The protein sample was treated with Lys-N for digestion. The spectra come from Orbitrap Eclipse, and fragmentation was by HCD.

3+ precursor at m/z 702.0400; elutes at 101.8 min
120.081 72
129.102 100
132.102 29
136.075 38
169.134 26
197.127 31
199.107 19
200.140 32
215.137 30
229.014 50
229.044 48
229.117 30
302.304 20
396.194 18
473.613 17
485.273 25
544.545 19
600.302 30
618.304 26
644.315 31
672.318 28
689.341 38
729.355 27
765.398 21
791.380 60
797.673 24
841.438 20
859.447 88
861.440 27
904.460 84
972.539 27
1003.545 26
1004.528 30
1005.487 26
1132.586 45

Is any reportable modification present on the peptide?
Yes. Mods: carbamidomethylation on C4.

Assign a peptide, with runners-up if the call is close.
KNIC[Carbamidomethyl]QFLVEIGLAKDDQL - almost certain, 99%

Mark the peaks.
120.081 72 immonium F
129.102 100 n/a
132.102 29 y1
136.075 38 n/a
169.134 26 n/a
197.127 31 n/a
199.107 19 n/a
200.140 32 internal AK
215.137 30 n/a
229.014 50 n/a
229.044 48 n/a
229.117 30 internal VE
302.304 20 n/a
396.194 18 b6++
473.613 17 n/a
485.273 25 n/a
544.545 19 n/a
600.302 30 y5-H2O
618.304 26 y5
644.315 31 b5
672.318 28 y6-NH3
689.341 38 y6
729.355 27 n/a
765.398 21 n/a
791.380 60 b6
797.673 24 n/a
841.438 20 y8-H2O
859.447 88 y8
861.440 27 n/a
904.460 84 b7
972.539 27 y9
1003.545 26 b8
1004.528 30 n/a
1005.487 26 n/a
1132.586 45 b9

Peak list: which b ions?
b5, b6, b7, b8 and b9.

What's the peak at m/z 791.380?
The peak at m/z 791.380 is assigned to b6, which represents the first 6 residues (KNICQF), charge 1+.